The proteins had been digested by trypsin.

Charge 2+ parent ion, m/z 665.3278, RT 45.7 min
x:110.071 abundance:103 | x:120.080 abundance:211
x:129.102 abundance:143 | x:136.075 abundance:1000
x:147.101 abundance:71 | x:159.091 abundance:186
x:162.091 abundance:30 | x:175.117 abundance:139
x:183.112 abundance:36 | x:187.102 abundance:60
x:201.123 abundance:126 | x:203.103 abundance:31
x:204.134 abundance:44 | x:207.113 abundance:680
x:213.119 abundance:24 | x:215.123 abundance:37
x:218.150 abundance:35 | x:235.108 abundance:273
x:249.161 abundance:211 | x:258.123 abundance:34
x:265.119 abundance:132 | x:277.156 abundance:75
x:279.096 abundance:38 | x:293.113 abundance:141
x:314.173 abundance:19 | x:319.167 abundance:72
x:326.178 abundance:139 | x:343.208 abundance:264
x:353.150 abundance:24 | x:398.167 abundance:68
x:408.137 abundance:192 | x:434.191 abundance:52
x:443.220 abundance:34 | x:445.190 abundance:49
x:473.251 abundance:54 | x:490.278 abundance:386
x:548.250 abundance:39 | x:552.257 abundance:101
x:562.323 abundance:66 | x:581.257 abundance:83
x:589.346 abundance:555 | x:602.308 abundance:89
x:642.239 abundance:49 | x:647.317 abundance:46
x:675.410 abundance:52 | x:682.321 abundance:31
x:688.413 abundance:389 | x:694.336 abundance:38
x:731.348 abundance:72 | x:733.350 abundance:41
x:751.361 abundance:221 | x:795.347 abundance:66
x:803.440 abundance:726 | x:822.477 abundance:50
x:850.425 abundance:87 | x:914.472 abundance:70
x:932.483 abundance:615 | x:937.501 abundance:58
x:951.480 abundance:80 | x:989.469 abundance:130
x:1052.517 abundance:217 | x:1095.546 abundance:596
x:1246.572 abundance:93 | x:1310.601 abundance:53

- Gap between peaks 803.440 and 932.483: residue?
  Gap 129.043: glutamate (E), residue mass 129.043.

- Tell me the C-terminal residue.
  Arginine (R).

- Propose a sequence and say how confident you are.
  SFYEDVVFPAR, 99%

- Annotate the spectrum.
  175.117: y1, 343.208: y3, 490.278: y4, 589.346: y5, 688.413: y6, 803.440: y7, 932.483: y8, 1095.546: y9, 235.108: b2, 398.167: b3, 642.239: b5, 326.178: y3-NH3, 473.251: y4-NH3, 914.472: y8-H2O, 207.113: a2, 265.119: internal YE-CO, 293.113: internal YE, 314.173: internal DVV, 408.137: internal YED, 120.080: imm(F), 136.075: imm(Y)

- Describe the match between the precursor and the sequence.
  The deviation from the calculated m/z of 665.3273 is +0.7 ppm.

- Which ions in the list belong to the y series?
  y1, y3, y4, y5, y6, y7, y8 and y9.

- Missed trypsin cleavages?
  No, none.